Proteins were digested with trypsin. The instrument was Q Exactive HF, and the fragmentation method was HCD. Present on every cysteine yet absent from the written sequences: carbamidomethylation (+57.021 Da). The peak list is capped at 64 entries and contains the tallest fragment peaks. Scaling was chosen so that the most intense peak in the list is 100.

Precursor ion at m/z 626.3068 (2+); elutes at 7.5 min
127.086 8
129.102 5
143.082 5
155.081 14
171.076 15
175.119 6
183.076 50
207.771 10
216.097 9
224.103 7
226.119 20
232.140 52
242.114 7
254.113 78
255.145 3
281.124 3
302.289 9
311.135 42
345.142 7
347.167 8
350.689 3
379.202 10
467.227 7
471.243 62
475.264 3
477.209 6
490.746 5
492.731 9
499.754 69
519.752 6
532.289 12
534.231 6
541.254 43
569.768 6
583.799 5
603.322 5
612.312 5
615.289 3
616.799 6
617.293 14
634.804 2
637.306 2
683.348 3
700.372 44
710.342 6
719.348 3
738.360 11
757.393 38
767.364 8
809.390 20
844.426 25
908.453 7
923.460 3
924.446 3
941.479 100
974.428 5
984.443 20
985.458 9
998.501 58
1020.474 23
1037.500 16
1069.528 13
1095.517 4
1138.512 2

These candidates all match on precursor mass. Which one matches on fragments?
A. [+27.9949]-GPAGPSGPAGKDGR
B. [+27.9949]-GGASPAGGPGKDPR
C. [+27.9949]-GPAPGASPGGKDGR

Option: A; peptide: [+27.9949]-GPAGPSGPAGKDGR. b and y ions matched: 20 for A, 2 for B and 13 for C.

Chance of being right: 0.90
Peak labels: 175.119 -> y_1, 232.140 -> y_2, 347.167 -> y_3, 475.264 -> y_4, 532.289 -> y_5, 603.322 -> y_6, 700.372 -> y_7, 350.689 -> y_7²⁺, 757.393 -> y_8, 379.202 -> y_8²⁺, 844.426 -> y_9, 941.479 -> y_10, 471.243 -> y_10²⁺, 998.501 -> y_11, 499.754 -> y_11²⁺, 583.799 -> y_13²⁺, 183.076 -> b_2, 254.113 -> b_3, 311.135 -> b_4, 1020.474 -> b_12, 683.348 -> y_7-NH3, 924.446 -> y_10-NH3, 490.746 -> y_11-H2O²⁺, 477.209 -> b_6-H2O, 534.231 -> b_7-H2O, 155.081 -> a_2, 226.119 -> a_3, 224.103 -> internal GPS-H2O, 242.114 -> internal GPS, 467.227 -> internal PAGPSG